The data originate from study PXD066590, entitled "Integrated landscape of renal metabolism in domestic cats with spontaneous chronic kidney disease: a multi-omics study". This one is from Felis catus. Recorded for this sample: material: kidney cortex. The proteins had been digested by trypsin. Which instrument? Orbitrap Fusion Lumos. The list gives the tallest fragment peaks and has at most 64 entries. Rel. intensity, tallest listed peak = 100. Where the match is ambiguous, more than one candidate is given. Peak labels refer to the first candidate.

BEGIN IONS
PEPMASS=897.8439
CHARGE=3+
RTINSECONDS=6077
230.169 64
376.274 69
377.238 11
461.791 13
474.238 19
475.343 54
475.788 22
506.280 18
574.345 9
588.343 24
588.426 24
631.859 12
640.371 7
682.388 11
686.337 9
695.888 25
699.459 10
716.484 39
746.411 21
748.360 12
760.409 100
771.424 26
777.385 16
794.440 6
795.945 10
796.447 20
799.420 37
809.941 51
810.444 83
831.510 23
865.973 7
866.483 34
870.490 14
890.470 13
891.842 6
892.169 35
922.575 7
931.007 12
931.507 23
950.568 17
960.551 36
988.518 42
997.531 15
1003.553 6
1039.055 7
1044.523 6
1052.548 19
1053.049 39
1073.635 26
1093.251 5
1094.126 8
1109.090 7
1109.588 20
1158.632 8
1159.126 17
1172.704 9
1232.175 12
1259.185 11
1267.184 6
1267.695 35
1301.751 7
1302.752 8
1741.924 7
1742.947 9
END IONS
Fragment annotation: 376.274 y1, 475.343 y2, 588.426 y3, 716.484 y4, 831.510 y5, 960.551 y6, 1073.635 y7, 1172.704 y8, 1301.751 y9, 377.238 b1, 506.280 b2, 950.568 b4, 475.788 b4^2, 588.343 b6^2, 631.859 b7^2, 695.888 b8^2, 760.409 b9^2, 809.941 b10^2, 866.483 b11^2, 931.007 b12^2, 988.518 b13^2, 1052.548 b14^2, 1109.090 b15^2, 1158.632 b16^2, 699.459 y4-NH3, 922.575 a4, 891.842 parent-H2O^3, 892.169 parent-NH3^3, 230.169 tag ion, 810.444 b10^2 iso1, 931.507 b12^2 iso1, 1053.049 b14^2 iso1, 1159.126 b16^2 iso1, 1302.752 y9 iso1
Call: (+229.16)-FESK(+229.16)PQSQEVIEDQIVK(+229.16) [0.99]
Modifications: a TMT 6/10/11-plex tag on the N-terminus, a TMT 6/10/11-plex tag on K4 and a TMT 6/10/11-plex tag on K17; Theoretical neutral mass: 2690.5099 Da; Explained intensity: 71%; Source protein: Myosin light chain kinase, smooth muscle (MYLK, A0ABI7XV90); Residues: 448-464; Protein's organism: Felis catus; Order not shown by the fragments: S3-K4, P5-Q6